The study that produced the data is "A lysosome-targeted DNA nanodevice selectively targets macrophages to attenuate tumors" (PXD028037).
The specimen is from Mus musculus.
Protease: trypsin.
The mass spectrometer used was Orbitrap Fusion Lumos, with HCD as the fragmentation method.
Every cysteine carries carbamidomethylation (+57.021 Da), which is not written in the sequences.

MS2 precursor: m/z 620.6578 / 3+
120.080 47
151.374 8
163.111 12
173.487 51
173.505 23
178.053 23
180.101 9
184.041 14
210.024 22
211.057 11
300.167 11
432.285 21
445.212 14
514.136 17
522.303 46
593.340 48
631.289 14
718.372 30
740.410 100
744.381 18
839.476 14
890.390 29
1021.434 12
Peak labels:
718.372  y6
744.381  b6
300.167  b2
Likeliest peptide: WLLAEMLGDLTDNQLK [possible]
Probably mixed in: FGVEQDVDMVFASFIR/3 at m/z 620.64, with y4 522.303, y5 593.340, y6 740.410, y7 839.476, b8 890.390, b9 1021.434